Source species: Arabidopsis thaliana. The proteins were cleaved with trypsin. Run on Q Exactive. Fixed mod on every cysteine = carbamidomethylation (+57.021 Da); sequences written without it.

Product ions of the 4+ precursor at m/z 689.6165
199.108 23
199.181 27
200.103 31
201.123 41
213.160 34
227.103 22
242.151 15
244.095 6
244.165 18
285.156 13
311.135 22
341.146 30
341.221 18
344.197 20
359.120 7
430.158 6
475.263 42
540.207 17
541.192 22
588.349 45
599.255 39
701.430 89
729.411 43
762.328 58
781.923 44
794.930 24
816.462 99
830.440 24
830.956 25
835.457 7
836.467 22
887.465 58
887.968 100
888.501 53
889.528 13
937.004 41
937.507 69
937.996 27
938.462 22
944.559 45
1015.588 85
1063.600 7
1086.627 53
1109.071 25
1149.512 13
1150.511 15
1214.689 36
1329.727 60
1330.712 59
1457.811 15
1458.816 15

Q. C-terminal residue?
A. Arginine (R)

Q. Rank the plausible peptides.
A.
1. VLQAQDDIVNAMKDQAAKDLLNVSR (prob. 99%)

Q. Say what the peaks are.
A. QA internal = 200.103, b2 = 213.160, LQ internal = 242.151, QD internal = 244.095, VNA internal = 285.156, b3 = 341.221, y3-NH3 = 344.197, QDD internal = 359.120, AQDD internal = 430.158, y4 = 475.263, y5 = 588.349, y6 = 701.430, y13 2+ = 729.411, y14 2+ = 794.930, y7 = 816.462, y15 2+ = 830.440, y16 2+ = 887.465, y16 2+ isotope = 887.968, y17 2+ = 937.004, y17 2+ isotope = 937.507, y8 = 944.559, y9 = 1015.588, y10 = 1086.627, y11 = 1214.689, y12 = 1329.727, y13 = 1457.811, y13 isotope = 1458.816

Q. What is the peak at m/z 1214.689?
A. The peak at m/z 1214.689 is the ion y11, which here means the last 11 residues (QAAKDLLNVSR), charge 1+.